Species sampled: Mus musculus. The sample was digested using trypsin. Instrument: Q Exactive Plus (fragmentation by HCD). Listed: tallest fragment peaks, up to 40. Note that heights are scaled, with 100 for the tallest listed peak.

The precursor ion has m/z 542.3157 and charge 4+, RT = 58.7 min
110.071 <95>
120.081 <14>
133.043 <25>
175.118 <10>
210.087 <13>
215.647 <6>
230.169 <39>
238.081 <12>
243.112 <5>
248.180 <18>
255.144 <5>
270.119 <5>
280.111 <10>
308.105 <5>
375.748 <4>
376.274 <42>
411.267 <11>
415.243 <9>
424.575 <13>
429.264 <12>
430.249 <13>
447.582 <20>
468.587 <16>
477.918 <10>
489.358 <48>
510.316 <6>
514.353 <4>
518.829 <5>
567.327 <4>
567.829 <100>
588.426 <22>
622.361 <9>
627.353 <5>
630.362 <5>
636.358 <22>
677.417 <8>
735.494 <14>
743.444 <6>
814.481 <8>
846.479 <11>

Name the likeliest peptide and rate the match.
  [TMT6plex]-YK[TMT6plex]APTDHC[Carbamidomethyl]FVLK[TMT6plex] 0.90

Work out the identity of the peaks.
- b6++, 567.829
- H immonium, 110.071
- y2+, 489.358
- y1+, 376.274
- intact tag, 230.169
- C(cam) immonium, 133.043
- b7++, 636.358
- y3+, 588.426
- F immonium, 120.081
- y4+, 735.494
- b7+++, 424.575
- b3++, 411.267
- C[Carbamidomethyl]F-CO internal, 280.111
- b8+++, 477.918
- b5++, 510.316
- C[Carbamidomethyl]F internal, 308.105
- b7-H2O++, 627.353
- b2++, 375.748

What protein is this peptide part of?
Amyloid beta A4 precursor protein-binding family B member 1-interacting protein (Apbb1ip, Q8R5A3), residues 377 to 388.

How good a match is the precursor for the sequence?
Computed m/z 542.3142, giving +2.8 ppm error.

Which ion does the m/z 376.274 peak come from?
The annotation at m/z 376.274 is y1+, which stands for the last residue (K), charge 1+.

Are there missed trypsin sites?
Yes, 1; the enzyme did not cut after K2.